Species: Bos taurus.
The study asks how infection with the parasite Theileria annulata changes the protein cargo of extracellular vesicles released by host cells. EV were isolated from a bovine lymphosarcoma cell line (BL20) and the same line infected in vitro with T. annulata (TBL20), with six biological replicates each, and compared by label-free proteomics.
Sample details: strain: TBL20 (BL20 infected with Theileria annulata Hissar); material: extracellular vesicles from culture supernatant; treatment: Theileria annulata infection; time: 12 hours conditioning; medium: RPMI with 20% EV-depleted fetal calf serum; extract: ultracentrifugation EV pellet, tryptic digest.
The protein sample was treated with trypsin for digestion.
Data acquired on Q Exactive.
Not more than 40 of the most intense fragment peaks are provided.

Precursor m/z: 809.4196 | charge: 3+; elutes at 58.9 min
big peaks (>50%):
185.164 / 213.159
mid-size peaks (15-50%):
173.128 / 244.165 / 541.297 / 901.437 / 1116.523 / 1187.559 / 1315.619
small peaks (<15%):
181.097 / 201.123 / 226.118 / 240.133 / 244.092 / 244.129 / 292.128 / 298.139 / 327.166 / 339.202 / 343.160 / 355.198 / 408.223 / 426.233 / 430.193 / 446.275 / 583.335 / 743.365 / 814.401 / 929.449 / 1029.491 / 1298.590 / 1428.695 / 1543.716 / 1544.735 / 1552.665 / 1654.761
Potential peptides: {"VIVGSLSVQDLQASQSAC[Carbamidomethyl]HWLK": "99%"}
Backbone bonds with an ion: 13 of 21
Precursor neutral mass: 2425.237 Da
Residues the ladder does not order: V1-I2, V3-L6, S7-Q9, W20-K22
Assigned peaks:
a2: 185.164
b2: 213.159
y10: 1187.559
y9: 1116.523
int. SL-CO: 173.128
y11: 1315.619
y7: 901.437
int. SL: 201.123
y3: 446.275
int. VGS: 244.129
y13: 1543.716
y12: 1428.695
int. VGS-H2O: 226.118
y11-NH3: 1298.590
y4: 583.335
int. QD: 244.092
y5: 743.365
y8: 1029.491
y16^2: 929.449
y6: 814.401
int. VQD: 343.160
y14-NH3: 1654.761
int. SVQD: 430.193